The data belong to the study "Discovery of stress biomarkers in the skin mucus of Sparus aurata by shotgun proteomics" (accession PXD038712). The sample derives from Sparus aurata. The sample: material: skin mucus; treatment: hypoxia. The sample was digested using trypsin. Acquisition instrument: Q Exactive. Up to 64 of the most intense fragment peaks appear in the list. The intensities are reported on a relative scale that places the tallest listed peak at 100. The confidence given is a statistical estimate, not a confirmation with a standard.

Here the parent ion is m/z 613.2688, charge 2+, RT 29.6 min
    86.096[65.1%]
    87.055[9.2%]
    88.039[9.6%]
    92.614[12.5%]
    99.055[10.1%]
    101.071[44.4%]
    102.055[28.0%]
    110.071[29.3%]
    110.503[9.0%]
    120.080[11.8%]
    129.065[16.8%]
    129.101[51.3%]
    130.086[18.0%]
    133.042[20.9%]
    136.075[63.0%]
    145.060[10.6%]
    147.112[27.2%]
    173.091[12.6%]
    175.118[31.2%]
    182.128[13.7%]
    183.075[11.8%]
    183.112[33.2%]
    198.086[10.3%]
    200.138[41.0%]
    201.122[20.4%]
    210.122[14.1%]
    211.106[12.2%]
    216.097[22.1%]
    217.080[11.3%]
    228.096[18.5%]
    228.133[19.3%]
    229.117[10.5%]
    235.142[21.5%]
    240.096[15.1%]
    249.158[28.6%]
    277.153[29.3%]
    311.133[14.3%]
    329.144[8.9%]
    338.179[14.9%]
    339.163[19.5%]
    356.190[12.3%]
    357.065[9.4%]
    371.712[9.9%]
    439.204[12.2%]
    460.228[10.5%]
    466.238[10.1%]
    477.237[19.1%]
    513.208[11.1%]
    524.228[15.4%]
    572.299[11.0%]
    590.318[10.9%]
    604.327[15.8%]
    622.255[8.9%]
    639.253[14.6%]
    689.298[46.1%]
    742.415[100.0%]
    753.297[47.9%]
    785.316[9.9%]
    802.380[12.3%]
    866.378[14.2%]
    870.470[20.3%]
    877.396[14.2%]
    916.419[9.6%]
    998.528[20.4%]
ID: GSTNINDAM(ox)MR
Est. probability: 0.50
Other contenders: GSTNINDAMM(ox)R, 0.50
Too few site-determining ions to place the modification firmly.
Protein's organism: Sparus aurata; Observed mass: 1224.523 Da
Matched peaks for the first candidate: [(175.118, "y1 +R"), (524.228, "y4 +AM(ox)M"), (639.253, "y5 +D"), (753.297, "y6 +N"), (866.378, "y7 +I"), (145.060, "b2 +GS"), (460.228, "y4-64"), (689.298, "y6-64"), (802.380, "y7-64"), (916.419, "y8-64"), (228.096, "b3-18"), (86.096, "L/I immonium"), (87.055, "N immonium"), (88.039, "D immonium")]
Probably mixed in: QVQQPSAAQLR (2+), giving b2 228.133, b3 356.190, y7 742.415, y8 870.470, y9 998.528